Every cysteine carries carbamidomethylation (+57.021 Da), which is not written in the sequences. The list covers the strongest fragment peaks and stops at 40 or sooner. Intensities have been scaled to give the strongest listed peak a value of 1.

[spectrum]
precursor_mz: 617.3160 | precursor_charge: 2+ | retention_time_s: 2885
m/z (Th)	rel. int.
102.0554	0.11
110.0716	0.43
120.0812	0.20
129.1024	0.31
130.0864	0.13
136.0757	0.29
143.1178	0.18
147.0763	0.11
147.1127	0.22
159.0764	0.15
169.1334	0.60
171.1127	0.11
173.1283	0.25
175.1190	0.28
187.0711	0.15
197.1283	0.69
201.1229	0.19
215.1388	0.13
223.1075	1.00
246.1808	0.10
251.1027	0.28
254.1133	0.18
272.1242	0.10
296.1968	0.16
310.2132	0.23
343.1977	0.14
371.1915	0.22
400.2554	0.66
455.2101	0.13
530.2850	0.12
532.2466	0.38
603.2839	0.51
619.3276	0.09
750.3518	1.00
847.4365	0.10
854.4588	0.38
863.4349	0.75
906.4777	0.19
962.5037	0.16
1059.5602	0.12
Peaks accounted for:
120.0812,imm. F
147.0763,a2
175.1190,y1
254.1133,b3-H2O
272.1242,b3
310.2132,internal PVI
343.1977,a4
371.1915,b4
530.2850,y10++
532.2466,y5
603.2839,y6
750.3518,y7
863.4349,y8
962.5037,y9
1059.5602,y10
Ranked matches:
* SSPVIFAGGQDR [confident, 99%]
Monoisotopic mass: 1232.6149 Da
Matched intensity: 39%
Taxon: Homo sapiens
Specificity: one end was not made by the enzyme
Stretches of unproven order: G8-D11

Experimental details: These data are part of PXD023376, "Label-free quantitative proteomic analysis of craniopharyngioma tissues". Sample origin: Homo sapiens. The sample: material: tumor tissue; clinical group: adamantinomatous craniopharyngioma. The peptides come from proteins digested with trypsin. Note that the data were acquired on Q Exactive Plus with HCD fragmentation.